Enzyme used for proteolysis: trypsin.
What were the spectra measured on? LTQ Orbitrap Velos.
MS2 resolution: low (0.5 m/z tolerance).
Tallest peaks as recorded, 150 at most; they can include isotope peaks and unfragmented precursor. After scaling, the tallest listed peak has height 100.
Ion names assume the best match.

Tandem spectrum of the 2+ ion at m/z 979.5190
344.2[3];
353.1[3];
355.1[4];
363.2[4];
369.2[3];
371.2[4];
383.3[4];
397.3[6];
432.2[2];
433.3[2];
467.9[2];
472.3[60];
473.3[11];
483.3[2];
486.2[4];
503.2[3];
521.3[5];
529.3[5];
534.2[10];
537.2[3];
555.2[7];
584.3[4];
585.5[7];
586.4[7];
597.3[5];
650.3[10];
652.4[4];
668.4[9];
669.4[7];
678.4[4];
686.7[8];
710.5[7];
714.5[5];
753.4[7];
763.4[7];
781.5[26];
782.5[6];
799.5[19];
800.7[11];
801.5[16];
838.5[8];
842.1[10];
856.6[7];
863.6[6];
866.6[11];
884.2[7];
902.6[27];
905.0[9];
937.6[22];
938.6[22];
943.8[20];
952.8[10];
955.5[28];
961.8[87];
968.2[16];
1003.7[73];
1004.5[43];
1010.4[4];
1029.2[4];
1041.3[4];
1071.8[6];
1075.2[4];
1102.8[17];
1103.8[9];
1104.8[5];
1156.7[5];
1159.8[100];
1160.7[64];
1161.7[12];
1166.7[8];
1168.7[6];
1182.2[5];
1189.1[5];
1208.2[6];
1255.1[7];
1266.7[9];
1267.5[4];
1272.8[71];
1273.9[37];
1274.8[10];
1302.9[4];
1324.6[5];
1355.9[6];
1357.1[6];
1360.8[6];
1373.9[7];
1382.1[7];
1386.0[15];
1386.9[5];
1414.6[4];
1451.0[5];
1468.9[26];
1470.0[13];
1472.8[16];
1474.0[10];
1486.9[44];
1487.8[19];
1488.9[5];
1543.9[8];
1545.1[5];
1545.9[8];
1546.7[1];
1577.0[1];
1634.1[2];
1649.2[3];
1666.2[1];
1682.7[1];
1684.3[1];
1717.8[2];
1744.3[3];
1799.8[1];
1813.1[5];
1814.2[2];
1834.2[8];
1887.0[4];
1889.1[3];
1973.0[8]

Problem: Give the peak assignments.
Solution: 472.3 -> y4, 585.5 -> y5 +L, 714.5 -> y6 +E, 801.5 -> y7 +S, 902.6 -> y8 +T, 1003.7 -> y9 +T, 1102.8 -> y10 +V, 1159.8 -> y11 +G, 1272.8 -> y12 +I, 1386.0 -> y13 +I, 1543.9 -> y15 +AS, 486.2 -> b5, 799.5 -> b8 +SII, 856.6 -> b9 +G, 955.5 -> b10 +V, 1486.9 -> b15, 397.3 -> b4-H2O, 668.4 -> b7-H2O, 781.5 -> b8-H2O, 838.5 -> b9-H2O, 937.6 -> b10-H2O, 1355.9 -> b14-H2O, 1468.9 -> b15-H2O, 473.3 -> y4 isotope, 1004.5 -> y9 isotope, 1103.8 -> y10 isotope, 1160.7 -> y11 isotope, 1273.9 -> y12 isotope, 1386.9 -> y13 isotope, 1470.0 -> b15-H2O isotope, 1487.8 -> b15 isotope, 1545.1 -> y15 isotope

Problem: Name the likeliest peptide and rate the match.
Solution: EDGLASIIGVTTSELPVEK [99%]